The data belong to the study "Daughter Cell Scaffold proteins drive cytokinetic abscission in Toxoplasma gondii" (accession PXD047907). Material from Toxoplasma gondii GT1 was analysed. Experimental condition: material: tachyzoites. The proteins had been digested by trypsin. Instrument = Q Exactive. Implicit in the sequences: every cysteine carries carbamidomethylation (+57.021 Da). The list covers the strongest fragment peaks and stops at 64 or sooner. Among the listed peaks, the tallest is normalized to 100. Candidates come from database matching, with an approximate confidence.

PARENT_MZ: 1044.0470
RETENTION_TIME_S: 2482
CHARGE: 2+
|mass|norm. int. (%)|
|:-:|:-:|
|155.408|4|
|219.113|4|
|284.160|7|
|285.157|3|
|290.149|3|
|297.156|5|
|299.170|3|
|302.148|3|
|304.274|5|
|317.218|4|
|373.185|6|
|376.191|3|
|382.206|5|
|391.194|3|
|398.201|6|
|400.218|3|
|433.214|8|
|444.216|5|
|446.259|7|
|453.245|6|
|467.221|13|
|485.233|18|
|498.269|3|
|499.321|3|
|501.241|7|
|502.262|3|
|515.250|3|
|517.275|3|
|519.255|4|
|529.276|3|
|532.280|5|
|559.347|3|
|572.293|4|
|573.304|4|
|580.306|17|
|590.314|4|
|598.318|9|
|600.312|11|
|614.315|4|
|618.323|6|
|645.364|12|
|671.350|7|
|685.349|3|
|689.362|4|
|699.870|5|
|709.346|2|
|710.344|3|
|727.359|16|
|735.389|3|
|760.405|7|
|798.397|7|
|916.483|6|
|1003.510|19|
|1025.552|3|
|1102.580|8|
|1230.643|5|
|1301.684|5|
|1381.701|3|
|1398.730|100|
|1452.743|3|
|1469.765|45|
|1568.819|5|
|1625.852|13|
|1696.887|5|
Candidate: AFATAGVAPAQVSGVDIVGGGSR
Confidence in the match: 99%
Precursor mass error: -0.6 ppm; Intensity explained: 66%; Bonds covered: 17 of 22; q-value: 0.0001; From protein: Tetratricopeptide repeat-containing protein (TGGT1_294898, S7VXI5); Protein's organism: Toxoplasma gondii; Measured neutral mass: 2086.079 Da; Order not shown by the fragments: A1-F2, G14-V15, G20-R23
Annotation:
* 219.11 = b2
* 290.15 = b3
* 297.16 = internal PAQ
* 299.17 = internal AQV
* 302.15 = y3-NH3
* 373.19 = b4-H2O
* 376.19 = y4
* 391.19 = b4
* 433.21 = y5
* 444.22 = b5-H2O
* 501.24 = b6-H2O
* 502.26 = y11++
* 515.25 = y6-NH3
* 519.26 = b6
* 532.28 = y6
* 600.31 = b7-H2O
* 618.32 = b7
* 645.36 = y7
* 671.35 = b8-H2O
* 689.36 = b8
* 699.87 = y15++
* 735.39 = y16++
* 760.41 = y8
* 916.48 = y10
* 1003.51 = y11
* 1102.58 = y12
* 1230.64 = y13
* 1301.68 = y14
* 1381.70 = y15-NH3
* 1398.73 = y15
* 1452.74 = y16-NH3
* 1469.77 = y16
* 1568.82 = y17
* 1625.85 = y18
* 1696.89 = y19